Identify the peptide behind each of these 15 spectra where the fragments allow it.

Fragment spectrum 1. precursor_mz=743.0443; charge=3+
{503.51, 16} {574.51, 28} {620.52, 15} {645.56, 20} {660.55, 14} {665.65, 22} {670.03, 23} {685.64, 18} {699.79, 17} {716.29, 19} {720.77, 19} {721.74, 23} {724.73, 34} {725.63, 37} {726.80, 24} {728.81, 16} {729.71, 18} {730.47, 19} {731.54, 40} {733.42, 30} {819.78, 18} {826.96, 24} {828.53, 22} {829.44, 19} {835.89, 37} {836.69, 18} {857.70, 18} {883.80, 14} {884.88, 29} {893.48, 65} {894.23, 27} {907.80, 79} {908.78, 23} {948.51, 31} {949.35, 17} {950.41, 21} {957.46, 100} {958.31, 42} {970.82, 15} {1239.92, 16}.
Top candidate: DLVEGGKWTHETGSGLGIWGK - 20%; DGGDPEVTGSPTEKAILGWGLK - 20%; none of these - 60%
Measured neutral mass: 2226.111 Da
Peaks accounted for for the first candidate: y4 (503.51) | y7 (730.47) | y16++ (857.70) | y18++ (950.41)

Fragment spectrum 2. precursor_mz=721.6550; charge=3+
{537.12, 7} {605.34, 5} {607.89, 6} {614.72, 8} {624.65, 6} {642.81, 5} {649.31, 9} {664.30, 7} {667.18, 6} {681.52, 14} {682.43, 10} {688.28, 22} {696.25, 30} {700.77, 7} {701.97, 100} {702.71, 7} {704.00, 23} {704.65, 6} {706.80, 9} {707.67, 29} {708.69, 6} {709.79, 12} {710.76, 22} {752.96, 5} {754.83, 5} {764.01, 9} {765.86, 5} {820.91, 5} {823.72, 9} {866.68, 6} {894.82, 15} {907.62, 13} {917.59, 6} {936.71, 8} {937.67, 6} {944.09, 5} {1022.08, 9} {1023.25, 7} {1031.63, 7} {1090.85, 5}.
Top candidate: no confident match
Measured neutral mass: 2161.943 Da

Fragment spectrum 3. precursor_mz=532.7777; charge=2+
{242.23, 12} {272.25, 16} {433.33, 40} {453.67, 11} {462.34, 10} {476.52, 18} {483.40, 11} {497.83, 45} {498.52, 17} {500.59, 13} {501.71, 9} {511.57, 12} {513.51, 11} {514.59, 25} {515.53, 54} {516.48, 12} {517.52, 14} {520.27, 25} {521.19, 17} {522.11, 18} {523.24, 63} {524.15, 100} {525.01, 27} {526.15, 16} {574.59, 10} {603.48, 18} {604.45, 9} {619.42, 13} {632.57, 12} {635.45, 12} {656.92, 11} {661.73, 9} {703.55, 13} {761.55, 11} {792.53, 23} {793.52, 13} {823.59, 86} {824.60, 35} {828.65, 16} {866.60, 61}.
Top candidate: IQGYAVSGGGR - 55%; none of these - 45%
Measured neutral mass: 1063.541 Da
Peaks accounted for: b2 (242.23) | y3-NH3 (272.25) | y5 (433.33) | b4 (462.34) | y10++ (476.52) | precursor-H2O++ (524.15) | y7 (603.48) | y7 isotope (604.45) | b6 (632.57) | y9 (823.59) | y9 isotope (824.60)

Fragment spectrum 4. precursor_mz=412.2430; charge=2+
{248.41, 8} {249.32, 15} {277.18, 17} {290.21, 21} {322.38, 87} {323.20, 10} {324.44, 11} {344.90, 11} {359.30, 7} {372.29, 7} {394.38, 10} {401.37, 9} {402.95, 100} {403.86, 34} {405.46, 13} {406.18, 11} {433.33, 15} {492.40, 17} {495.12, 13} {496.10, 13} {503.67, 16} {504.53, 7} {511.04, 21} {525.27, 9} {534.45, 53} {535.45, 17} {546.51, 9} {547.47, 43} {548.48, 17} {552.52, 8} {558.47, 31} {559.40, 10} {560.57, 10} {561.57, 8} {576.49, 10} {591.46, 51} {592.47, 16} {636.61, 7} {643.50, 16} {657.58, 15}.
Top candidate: unassigned
Measured neutral mass: 822.471 Da

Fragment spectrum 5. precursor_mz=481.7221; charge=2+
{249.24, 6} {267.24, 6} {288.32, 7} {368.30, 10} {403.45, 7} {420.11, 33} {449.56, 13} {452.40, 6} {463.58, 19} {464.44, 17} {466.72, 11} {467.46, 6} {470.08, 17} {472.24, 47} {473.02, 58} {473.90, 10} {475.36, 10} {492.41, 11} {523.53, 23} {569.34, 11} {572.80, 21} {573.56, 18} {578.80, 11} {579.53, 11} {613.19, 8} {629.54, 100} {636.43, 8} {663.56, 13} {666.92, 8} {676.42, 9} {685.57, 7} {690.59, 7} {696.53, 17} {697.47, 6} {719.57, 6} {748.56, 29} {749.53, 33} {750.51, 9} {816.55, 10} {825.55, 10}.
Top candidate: HEWEFSK - 45%; none of these - 55%
Measured neutral mass: 961.430 Da
Peaks accounted for: b2-H2O (249.24) | b2 (267.24) | precursor-H2O++ (473.02) | y4-H2O (492.41) | y5 (696.53) | y5 isotope (697.47) | b6 (816.55) | y6 (825.55)

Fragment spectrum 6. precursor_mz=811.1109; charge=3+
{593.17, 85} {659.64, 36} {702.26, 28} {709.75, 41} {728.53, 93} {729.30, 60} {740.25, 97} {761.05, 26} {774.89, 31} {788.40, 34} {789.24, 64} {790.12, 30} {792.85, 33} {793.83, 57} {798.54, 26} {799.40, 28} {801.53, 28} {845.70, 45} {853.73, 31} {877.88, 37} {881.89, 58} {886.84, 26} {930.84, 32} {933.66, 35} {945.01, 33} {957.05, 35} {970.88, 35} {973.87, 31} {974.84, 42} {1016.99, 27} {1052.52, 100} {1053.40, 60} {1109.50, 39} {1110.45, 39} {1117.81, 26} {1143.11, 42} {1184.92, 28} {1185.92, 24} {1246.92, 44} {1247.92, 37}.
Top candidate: not identified
Measured neutral mass: 2430.311 Da

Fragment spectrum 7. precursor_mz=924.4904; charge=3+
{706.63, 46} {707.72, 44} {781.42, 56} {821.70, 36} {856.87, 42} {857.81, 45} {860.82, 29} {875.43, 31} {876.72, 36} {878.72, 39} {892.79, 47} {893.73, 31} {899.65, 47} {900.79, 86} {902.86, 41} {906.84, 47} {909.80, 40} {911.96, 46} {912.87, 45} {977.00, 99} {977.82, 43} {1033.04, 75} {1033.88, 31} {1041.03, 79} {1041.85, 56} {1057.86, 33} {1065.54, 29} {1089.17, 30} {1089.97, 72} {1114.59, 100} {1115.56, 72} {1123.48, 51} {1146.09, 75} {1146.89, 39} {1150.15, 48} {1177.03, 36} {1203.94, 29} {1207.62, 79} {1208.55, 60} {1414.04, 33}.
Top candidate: unassigned
Measured neutral mass: 2770.449 Da

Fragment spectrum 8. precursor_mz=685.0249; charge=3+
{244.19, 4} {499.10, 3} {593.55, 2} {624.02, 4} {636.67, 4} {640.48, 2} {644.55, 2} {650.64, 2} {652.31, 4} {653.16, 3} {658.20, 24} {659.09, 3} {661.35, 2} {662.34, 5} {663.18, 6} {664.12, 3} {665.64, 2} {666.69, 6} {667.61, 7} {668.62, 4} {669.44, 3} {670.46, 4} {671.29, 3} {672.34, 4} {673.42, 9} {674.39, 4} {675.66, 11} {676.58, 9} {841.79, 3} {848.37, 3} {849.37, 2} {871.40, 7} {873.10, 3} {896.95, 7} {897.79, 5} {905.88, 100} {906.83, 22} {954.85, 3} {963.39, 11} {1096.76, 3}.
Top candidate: KLAPTLDEVAEHFKDDPK - 90%
Modifications: none | Calculated monoisotopic mass: 2052.0528 Da | Measured neutral mass: 2052.053 Da | Residues the ladder does not order: L2-D7, V9-D16, P17-K18
Peaks accounted for: y2 (244.19) | y10++ (593.55) | y11++ (658.20) | b16++ (905.88) | y17++ (963.39)

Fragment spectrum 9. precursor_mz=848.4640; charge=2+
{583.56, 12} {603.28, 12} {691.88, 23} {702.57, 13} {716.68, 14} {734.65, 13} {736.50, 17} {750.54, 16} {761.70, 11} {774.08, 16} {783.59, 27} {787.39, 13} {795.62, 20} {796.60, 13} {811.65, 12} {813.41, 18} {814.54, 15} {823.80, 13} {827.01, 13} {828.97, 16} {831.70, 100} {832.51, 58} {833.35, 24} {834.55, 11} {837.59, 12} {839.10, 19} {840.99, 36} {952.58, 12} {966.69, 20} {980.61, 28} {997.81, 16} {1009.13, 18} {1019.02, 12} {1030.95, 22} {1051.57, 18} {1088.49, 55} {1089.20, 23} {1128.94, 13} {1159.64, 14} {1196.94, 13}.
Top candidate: unidentified
Measured neutral mass: 1694.913 Da

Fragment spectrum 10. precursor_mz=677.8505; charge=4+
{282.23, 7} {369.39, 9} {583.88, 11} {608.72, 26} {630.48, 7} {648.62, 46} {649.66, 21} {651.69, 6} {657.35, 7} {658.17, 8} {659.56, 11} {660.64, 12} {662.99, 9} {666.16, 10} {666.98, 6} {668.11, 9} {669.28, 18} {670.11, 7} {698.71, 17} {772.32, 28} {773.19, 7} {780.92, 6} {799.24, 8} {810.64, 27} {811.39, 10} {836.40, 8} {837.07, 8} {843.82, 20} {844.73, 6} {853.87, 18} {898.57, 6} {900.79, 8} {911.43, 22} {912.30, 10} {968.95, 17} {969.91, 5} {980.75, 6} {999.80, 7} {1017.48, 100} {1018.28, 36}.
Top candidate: RLVPPIPDDYFGNVISHASSHSTAK - 85%; none of these - 15%
Modifications: none | Calculated monoisotopic mass: 2707.3718 Da | Measured neutral mass: 2707.373 Da | Residues the ladder does not order: R1-V3, I6-D9, G12-S19, S20-K25
Peaks accounted for: b5++ (282.23) | b3 (369.39) | b10++ (583.88) | y6 (630.48) | b11-H2O++ or a6 (648.62) | b11++ (657.35) | y14++ (698.71) | y15++ (772.32) | y22+++ (780.92) | y16++ (853.87)

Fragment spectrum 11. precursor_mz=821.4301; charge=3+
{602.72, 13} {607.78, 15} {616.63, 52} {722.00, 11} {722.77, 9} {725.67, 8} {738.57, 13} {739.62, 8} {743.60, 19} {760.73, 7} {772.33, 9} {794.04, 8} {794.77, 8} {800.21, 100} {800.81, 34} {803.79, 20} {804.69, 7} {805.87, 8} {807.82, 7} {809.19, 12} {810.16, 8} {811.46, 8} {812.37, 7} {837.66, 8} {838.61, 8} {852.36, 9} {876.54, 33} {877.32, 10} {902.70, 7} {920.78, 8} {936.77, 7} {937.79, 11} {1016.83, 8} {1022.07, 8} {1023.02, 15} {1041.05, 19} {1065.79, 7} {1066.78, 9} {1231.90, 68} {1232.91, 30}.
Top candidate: none found
Measured neutral mass: 2461.268 Da

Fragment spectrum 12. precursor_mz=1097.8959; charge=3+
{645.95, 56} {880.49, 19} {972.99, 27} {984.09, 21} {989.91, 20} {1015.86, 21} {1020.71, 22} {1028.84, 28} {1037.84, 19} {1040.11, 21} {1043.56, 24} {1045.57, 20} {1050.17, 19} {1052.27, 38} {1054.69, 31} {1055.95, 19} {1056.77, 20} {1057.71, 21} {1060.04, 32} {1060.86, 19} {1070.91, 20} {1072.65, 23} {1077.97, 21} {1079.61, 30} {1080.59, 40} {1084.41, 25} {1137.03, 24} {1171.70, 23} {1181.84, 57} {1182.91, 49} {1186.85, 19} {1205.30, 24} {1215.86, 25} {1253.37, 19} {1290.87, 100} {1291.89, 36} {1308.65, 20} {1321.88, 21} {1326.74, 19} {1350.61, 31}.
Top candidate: LNDSNKNLVMMTLSTLGSLAAAMGPAVDKNSK - 40%; none of these - 60%
Measured neutral mass: 3290.666 Da
Peaks accounted for: y29+++ (984.09) | b20++ (1052.27)

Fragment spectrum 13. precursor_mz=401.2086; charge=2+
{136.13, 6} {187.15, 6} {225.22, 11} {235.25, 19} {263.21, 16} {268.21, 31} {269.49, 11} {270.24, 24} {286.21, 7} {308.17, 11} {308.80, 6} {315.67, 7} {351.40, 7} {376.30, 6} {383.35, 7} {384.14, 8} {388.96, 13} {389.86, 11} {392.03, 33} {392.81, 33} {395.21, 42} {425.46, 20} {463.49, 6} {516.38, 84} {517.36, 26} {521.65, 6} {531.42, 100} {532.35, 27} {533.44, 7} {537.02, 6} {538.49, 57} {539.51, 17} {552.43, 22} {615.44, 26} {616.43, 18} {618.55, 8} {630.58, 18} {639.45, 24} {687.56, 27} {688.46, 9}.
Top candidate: VSVPDER - 60%; none of these - 40%
Measured neutral mass: 800.403 Da
Peaks accounted for: b2 (187.15) | b3-H2O (268.21) | y5++ (308.17) | b4 (383.35) | precursor-H2O++ (392.03) | y4 (516.38) | y4 isotope (517.36) | y5 (615.44)

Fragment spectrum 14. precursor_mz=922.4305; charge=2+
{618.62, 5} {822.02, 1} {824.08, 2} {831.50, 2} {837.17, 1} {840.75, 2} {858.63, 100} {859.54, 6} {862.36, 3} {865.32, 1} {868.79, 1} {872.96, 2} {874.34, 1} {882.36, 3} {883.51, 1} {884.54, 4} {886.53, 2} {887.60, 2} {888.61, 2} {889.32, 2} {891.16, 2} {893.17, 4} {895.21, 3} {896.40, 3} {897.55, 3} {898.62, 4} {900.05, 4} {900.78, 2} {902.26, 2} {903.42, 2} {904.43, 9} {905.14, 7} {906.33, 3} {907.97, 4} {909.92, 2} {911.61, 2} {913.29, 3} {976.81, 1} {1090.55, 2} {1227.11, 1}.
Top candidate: none found
Measured neutral mass: 1842.846 Da

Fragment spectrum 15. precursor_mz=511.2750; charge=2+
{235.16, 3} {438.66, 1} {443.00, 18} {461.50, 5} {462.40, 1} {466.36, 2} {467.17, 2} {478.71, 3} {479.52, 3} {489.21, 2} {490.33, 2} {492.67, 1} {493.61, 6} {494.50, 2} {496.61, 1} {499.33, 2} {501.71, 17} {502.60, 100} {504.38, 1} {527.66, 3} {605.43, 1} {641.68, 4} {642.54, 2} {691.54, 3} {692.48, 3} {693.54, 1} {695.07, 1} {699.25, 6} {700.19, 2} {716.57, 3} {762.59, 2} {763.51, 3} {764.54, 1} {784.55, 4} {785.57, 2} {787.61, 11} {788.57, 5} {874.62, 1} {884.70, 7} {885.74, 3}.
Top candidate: unknown
Measured neutral mass: 1020.535 Da

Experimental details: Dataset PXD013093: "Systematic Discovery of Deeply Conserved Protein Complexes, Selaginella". The sample was obtained from Selaginella moellendorffii. Digested with trypsin. The spectra were recorded on Orbitrap Fusion Lumos. Expect fragment mass errors of up to 0.5 m/z.